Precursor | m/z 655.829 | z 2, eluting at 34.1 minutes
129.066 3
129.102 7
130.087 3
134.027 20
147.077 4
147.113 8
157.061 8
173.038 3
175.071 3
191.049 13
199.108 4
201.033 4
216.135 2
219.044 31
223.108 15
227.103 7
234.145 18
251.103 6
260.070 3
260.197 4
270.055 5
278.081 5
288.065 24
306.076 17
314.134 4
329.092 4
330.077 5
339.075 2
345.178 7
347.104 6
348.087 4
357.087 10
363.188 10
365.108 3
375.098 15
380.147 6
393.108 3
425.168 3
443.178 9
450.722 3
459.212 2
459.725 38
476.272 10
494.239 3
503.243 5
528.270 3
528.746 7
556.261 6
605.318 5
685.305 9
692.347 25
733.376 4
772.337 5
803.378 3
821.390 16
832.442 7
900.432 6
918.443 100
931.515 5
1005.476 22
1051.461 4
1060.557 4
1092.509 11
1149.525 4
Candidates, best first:
#1 SYEVVDKDDIK	fairly high
Modified residues: none; Theoretical neutral mass: 1309.6402 Da; Explained intensity: 12%; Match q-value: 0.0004; Source protein: Activating signal cointegrator 1 complex subunit 3 (snrnp200, B0S754); Protein positions: 2016-2026; Neutral mass: 1309.643 Da; Order not shown by the fragments: S1-Y2, D6-D9
Marked peaks:
mz,ion
223.108,a(2)
147.113,y(1)
129.102,y(1)-H2O
832.442,y(7)
251.103,b(2)
380.147,b(3)
931.515,y(8)
1060.557,y(9)
260.197,y(2)
1051.461,b(9)
733.376,y(6)
130.087,y(1)-NH3

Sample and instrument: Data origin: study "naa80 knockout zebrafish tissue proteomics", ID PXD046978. The biological material was derived from Danio rerio. Conditions of this sample: material: gut; genotype: wild type. The proteins underwent trypsin digestion. The measurements used Orbitrap Exploris 480 as the mass spectrometer and HCD for fragmentation.